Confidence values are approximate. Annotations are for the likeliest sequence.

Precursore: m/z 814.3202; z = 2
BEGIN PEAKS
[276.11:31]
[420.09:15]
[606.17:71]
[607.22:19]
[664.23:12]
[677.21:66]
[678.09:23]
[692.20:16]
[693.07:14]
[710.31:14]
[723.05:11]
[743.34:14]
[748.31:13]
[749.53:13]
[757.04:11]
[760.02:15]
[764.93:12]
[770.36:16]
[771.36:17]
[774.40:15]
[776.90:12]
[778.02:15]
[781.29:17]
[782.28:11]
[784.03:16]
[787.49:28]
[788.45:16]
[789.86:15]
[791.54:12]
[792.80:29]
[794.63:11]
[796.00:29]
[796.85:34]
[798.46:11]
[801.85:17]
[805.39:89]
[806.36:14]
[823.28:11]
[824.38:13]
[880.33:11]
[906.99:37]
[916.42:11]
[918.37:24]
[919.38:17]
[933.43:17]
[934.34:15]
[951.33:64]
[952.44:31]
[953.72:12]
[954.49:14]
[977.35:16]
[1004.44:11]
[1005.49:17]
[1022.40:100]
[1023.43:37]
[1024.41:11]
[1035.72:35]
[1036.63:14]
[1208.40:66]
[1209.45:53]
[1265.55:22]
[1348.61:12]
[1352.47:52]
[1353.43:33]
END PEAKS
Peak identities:
- y2, 276.11
- y4, 420.09
- y5, 606.17
- y5 iso1, 607.22
- y6, 677.21
- y6 iso1, 678.09
- b6-H2O, 692.20
- b6, 710.31
- y7, 748.31
- b7, 823.28
- b8, 880.33
- y9, 918.37
- y9 iso1, 919.38
- b9, 951.33
- b9 iso1, 952.44
- b10-H2O, 1004.44
- y10, 1005.49
- b10, 1022.40
- b10 iso1, 1023.43
- b11, 1208.40
- b11 iso1, 1209.45
- b12, 1265.55
- b13, 1352.47
- b13 iso1, 1353.43
Proposed sequence: SQC(cam)C(cam)SSLGAAWGSPC(cam), probability 99%
PTMs: carbamidomethylation on C3, carbamidomethylation on C4 and carbamidomethylation on C15
Chemical formula: C64H98N20O24S3
Calculated mass: 1626.6225 Da
Precursor mass error: +2.1 ppm
From protein: Fibrillin-1 (FBN1, P35555)
Taxon: Homo sapiens
Peptide ends: one end was not made by the enzyme

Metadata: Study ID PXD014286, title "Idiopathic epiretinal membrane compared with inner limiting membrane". Species: Homo sapiens. Experimental condition: material: epiretinal membrane; clinical group: idiopathic epiretinal membrane. Peptides were generated by digestion with trypsin. Data were collected with CID fragmentation on Orbitrap Fusion. Fragment m/z values are accurate only to about 0.5.